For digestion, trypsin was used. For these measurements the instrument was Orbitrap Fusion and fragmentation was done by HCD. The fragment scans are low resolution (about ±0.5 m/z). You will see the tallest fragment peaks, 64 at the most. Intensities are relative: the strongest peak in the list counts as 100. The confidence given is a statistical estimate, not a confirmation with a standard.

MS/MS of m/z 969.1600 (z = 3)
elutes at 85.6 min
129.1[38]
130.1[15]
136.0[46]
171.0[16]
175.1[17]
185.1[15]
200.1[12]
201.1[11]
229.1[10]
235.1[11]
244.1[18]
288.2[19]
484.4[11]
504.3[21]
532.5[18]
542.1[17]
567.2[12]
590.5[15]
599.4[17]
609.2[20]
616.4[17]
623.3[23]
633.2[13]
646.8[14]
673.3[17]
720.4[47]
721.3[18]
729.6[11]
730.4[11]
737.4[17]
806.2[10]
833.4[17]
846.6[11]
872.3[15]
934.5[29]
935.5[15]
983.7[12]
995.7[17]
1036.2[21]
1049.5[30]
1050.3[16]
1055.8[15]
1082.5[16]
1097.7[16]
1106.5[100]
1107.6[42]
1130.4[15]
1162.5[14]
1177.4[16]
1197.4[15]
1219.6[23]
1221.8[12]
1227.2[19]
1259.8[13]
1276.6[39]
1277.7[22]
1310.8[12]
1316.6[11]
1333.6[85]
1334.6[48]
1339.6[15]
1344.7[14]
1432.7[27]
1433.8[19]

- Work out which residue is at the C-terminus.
  Residue: arginine (R).

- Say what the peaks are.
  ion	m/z
y1 +R	175.1
y2 +L	288.2
y4 +SE	504.3
y5 +E	633.2
y6 +S	720.4
y7 +I	833.4
y8 +T	934.5
y9 +D	1049.5
y10 +G	1106.5
y11 +L	1219.6
y12 +G	1276.6
y13 +G	1333.6
y14 +V	1432.7
y25++	1339.6
b2 +LD	229.1
b11++	599.4
b13++ +LY	737.4
y13-NH3	1316.6
immonium Y	136.0
y6 iso1	721.3
y8 iso1	935.5
y9 iso1	1050.3
y10 iso1	1107.6
y12 iso1	1277.7
y13 iso1	1334.6
y14 iso1	1433.8

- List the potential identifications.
  LDPPEDKSITTLYVGGLGDTISESELR
ID confidence: very strong

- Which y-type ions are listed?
  y1, y2, y4, y5, y6, y7, y8, y9, y10, y11, y12, y13, y14 and y25.

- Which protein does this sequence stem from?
  Pre-mRNA-splicing factor RBM22 (rbm22, Q7ZXB5), residues 223 to 249 (other genes whose proteins hold it: 1).

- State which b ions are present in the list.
  b2, b11 and b13.

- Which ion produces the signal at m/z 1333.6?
  What appears at m/z 1333.6 is y13, namely the last 13 residues (GGLGDTISESELR), charge 1+.